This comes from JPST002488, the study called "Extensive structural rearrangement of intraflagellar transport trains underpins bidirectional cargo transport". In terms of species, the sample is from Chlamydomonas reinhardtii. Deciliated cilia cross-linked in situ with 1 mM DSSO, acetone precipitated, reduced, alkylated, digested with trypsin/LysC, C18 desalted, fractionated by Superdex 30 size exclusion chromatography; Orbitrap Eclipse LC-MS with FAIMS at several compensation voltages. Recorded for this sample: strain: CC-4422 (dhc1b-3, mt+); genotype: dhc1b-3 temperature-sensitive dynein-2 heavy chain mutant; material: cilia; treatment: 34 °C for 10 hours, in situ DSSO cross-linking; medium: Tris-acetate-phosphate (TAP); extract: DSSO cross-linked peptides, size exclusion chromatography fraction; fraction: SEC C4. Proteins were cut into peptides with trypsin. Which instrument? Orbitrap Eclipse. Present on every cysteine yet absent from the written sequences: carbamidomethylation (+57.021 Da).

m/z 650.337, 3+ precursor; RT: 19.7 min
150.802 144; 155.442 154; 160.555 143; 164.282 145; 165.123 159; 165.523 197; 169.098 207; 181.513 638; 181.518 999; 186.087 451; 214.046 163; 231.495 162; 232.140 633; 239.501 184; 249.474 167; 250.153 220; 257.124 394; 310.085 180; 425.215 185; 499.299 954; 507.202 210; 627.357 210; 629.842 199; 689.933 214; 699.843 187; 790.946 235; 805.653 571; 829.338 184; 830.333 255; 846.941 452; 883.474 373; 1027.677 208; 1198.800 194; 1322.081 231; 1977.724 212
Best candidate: GQAPAAGTGVAGQQQQPAVGR
Estimated confidence: 90%
PTMs: none; Share of listed intensity explained: 37%; Observed mass: 1947.989 Da; Residues whose order the peaks leave open: G1-Q2, P4-A5, A6-Q13, P17-V19, G20-R21
Explained peaks: [(186.087, "b2"), (232.140, "y2"), (250.153, "y5++"), (257.124, "b3"), (425.215, "b5"), (499.299, "y5"), (627.357, "y6"), (846.941, "y18++"), (883.474, "y8")]